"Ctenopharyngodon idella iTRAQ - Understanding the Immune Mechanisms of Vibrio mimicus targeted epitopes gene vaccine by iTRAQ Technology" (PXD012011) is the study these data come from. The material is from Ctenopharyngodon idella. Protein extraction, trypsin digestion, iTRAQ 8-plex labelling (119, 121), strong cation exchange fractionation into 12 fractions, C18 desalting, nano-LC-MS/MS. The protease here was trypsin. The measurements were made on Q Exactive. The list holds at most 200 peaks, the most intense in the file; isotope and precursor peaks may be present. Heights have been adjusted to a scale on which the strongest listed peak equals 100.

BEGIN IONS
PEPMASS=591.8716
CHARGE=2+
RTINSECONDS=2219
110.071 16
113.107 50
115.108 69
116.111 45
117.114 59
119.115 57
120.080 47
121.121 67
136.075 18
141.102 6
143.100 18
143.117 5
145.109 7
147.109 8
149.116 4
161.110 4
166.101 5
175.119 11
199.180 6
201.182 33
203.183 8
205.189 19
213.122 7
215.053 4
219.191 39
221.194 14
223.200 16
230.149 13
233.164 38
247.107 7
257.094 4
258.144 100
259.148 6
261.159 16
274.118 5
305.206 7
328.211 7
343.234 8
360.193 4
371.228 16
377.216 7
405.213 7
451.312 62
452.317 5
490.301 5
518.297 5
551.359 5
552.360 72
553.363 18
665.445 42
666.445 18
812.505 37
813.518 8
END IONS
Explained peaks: 113.107: reporter ion; 115.108: reporter ion; 116.111: reporter ion; 117.114: reporter ion; 119.115: reporter ion; 121.121: reporter ion; 230.149: a(3); 233.164: internal IF-CO; 258.144: b(3); 259.148: b(3) 13C; 261.159: internal IF; 343.234: a(4); 371.228: b(4); 451.312: y(1); 452.317: y(1) 13C; 490.301: a(5); 518.297: b(5); 552.360: y(2); 553.363: y(2) 13C; 665.445: y(3); 666.445: y(3) 13C; 812.505: y(4)
Ranking:
#1 SGIIFITK(itraq8): firm
PTMs: an iTRAQ 8-plex tag on K8
Elemental formula: C49[13C]7H95N12[15N]O14
Explained intensity: 69%
Bond coverage: 5 of 7
Precursor neutral mass: 1181.729 Da
Order taken from the database: S1-I3